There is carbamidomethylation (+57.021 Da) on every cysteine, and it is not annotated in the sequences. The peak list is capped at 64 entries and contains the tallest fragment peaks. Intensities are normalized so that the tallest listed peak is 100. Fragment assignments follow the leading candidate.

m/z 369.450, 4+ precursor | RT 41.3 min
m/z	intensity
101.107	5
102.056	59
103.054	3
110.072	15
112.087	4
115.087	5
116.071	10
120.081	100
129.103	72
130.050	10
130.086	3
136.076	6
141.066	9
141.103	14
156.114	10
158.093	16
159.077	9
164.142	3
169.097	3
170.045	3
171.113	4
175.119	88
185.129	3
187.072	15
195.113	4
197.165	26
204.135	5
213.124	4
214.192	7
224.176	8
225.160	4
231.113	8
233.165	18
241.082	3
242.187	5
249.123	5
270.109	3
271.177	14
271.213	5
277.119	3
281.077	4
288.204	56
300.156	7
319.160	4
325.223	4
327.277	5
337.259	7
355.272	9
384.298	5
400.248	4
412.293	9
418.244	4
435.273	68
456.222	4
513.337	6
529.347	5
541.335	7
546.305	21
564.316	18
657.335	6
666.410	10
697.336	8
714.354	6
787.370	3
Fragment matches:
204.135  y2 +GK
319.160  y3 +D
456.222  y4 +H
787.370  y7 +PAY
185.129  b2 +IA
300.156  b3 +D
129.103  y1-H2O
130.086  y1-NH3
101.107  Imm-K
110.072  Imm-H
120.081  Imm-F
136.076  Imm-Y
Likeliest peptide: IADFKLPAYHDGK
Conf.: firm
Mods: none | Matched intensity: 26% | Backbone bonds with an ion: 6 of 12 | Precursor neutral mass: 1473.771 Da
Likely co-fragmented peptide: KIIGEEFIR (3+, m/z 368.89): y1 175.119, b2 242.187, y2 288.204, b3 355.272, b4 412.293, y3 435.273, b5 541.335, y4 564.316

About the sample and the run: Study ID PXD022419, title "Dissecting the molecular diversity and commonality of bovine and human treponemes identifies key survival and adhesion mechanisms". Experimental condition: material: cell pellet. Digest: trypsin. Acquisition was done on Q Exactive.